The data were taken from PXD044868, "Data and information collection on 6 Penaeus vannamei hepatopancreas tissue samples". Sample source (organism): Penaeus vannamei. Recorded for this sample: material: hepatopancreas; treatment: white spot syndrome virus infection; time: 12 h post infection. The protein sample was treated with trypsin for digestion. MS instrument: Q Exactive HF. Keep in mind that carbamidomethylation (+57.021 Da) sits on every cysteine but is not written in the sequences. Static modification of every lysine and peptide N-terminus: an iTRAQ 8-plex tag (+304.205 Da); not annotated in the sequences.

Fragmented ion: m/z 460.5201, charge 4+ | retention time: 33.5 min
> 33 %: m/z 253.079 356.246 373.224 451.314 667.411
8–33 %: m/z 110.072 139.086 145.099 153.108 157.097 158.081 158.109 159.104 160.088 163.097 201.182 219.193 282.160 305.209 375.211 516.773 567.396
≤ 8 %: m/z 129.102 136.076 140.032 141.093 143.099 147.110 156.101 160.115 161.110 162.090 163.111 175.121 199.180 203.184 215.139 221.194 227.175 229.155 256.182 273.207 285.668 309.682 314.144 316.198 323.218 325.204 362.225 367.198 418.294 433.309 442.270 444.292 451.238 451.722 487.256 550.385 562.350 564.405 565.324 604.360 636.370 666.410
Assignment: HQYADLVTGVK [0.90]
PTMs: only the fixed ones; Mass error: +0.1 ppm; Explained intensity: 17%; Backbone bonds with an ion: 6 of 10; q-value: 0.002; Precursor neutral mass: 1838.051 Da
Assignments: y1 = 451.314, y2 = 550.385, b1 = 442.270, b2 2+ = 285.668, b3 2+ = 367.198, b6 2+ = 516.773, y1-H2O = 433.309, b5-NH3 2+ = 451.722, H immonium = 110.072, Y immonium = 136.076, tag ion = 305.209